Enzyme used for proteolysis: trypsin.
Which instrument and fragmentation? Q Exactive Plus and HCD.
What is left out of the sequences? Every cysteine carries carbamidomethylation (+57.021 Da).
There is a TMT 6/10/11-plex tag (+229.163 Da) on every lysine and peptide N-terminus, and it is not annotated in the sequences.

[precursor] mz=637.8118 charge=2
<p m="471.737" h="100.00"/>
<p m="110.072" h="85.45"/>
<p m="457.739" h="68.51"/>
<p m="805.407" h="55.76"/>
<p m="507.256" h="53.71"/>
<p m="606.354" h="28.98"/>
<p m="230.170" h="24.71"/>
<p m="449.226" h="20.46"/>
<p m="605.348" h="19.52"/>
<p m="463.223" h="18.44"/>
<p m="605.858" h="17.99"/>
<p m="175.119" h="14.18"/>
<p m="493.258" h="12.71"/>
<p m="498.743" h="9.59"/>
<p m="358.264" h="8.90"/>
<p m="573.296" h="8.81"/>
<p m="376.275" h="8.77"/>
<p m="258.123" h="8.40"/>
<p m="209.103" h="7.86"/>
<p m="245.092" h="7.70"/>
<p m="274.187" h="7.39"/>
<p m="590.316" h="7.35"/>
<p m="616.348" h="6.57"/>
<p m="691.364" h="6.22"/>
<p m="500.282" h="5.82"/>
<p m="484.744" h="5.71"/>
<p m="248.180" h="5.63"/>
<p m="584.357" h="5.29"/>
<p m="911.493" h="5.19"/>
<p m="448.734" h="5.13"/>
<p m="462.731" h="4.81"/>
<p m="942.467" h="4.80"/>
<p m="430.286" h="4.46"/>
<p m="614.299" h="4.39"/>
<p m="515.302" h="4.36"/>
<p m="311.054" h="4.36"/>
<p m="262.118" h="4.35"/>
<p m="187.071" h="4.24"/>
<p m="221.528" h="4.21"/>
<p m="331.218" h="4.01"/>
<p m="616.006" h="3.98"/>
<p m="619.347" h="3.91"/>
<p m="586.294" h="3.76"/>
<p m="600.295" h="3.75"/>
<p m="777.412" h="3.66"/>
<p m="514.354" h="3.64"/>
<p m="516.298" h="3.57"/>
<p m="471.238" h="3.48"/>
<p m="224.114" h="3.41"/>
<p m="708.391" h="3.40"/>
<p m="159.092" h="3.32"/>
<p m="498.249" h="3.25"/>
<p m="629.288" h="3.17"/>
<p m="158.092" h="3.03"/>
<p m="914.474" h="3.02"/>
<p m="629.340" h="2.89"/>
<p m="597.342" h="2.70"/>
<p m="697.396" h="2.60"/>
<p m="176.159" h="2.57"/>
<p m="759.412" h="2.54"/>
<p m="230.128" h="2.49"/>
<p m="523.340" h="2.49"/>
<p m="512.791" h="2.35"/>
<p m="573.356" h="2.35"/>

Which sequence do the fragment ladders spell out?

Precursor at m/z 637.8118 and 2+, hence neutral mass 1273.609 Da.

Here is the b series, read from the N-terminus and starting from a proton (1.007):
b1 331.218: +330.211 = T with the terminal +229.16
b2 430.286: +99.068 = V
b3 590.316: +160.030 = C(+57.02)
b4 691.364: +101.048 = T
b5 805.407: +114.043 = N
b6 942.467: +137.060 = H
From the last b ion to the whole peptide (MH+ - H2O): 314.14 = a gap that may be Q + W (this step gives no order)

From these steps alone: TVCTNH{314.14}.

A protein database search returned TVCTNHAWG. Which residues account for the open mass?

Gap 314.14 -> AWG (314.138)
Whole peptide: calculated 1273.608 Da, measured 1273.609.

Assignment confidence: very strong, 99%
Annotation: 110.072 = imm H; 159.092 = imm W; 209.103 = internal HA; 230.128 = internal AW-28; 230.170 = tag ion; 258.123 = internal AW; 262.118 = y2; 331.218 = b1; 430.286 = b2; 462.731 = b6-18^2; 463.223 = b6-17^2; 471.737 = b6^2; 498.249 = b7-18^2; 498.743 = b7-17^2; 507.256 = b7^2; 590.316 = b3; 600.295 = b8^2; 691.364 = b4; 777.412 = a5; 805.407 = b5; 914.474 = a6; 942.467 = b6